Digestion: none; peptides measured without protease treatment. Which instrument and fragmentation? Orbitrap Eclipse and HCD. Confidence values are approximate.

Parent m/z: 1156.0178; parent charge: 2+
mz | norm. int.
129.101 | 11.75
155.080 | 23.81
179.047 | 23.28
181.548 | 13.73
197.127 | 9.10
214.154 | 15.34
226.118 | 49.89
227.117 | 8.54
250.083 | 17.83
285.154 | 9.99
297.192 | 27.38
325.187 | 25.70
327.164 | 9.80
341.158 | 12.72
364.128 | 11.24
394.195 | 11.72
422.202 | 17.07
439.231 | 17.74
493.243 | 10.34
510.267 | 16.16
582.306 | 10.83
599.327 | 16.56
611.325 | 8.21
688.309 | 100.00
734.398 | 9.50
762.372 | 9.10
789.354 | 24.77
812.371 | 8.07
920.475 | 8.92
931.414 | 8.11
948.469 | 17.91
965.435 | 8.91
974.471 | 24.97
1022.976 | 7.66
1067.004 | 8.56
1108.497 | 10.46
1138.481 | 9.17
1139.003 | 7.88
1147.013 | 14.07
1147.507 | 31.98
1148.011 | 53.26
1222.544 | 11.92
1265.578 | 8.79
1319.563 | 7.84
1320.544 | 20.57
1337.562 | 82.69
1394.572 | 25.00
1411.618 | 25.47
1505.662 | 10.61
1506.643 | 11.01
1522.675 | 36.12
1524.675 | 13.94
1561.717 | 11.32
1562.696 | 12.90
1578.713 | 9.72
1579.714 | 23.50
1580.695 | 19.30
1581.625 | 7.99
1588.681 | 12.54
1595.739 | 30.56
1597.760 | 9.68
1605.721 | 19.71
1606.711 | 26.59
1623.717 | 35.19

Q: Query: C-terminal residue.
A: Cysteine, C.

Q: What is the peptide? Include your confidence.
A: QINSRYWC(+57.02)NDGKTPGAVNAC(+57.02) (99%)

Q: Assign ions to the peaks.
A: 688.31 = y7, 1337.56 = b10, 1148.01 = parent-NH3^2+ M+1, 226.12 = int. PGA, 1522.68 = b12, 1623.72 = b13, 1147.51 = parent-NH3^2+, 1595.74 = a13, 1606.71 = b13-NH3, 325.19 = int. PGAV, 1394.57 = b11, 974.47 = y10, 789.35 = y8, 155.08 = int. PG, 179.05 = y1, 1320.54 = b10-NH3, 1605.72 = b13-H2O, 948.47 = b7, 250.08 = y2, 439.23 = int. PGAVN, 599.33 = b5, 510.27 = int. PGAVNA, 214.15 = a2, 1147.01 = parent-H2O^2+, 1222.54 = b9, 364.13 = y3, 582.31 = b5-NH3, 1505.66 = b12-NH3, 1108.50 = b8, 285.15 = int. AVN, 327.16 = int. TPGA, 920.48 = a7, 1067.00 = b19^2+, 812.37 = b13^2+, 1319.56 = b10-H2O, 1022.98 = b18-NH3^2+

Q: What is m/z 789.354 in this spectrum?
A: m/z 789.354 is labelled y8, which refers to the last 8 residues (TPGAVNAC), charge 1+.

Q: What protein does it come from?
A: Lysozyme C (LYZ, P61626), residues 76 to 95.

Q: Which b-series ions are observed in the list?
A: b5, b7, b8, b9, b10, b11, b12, b13 and b19.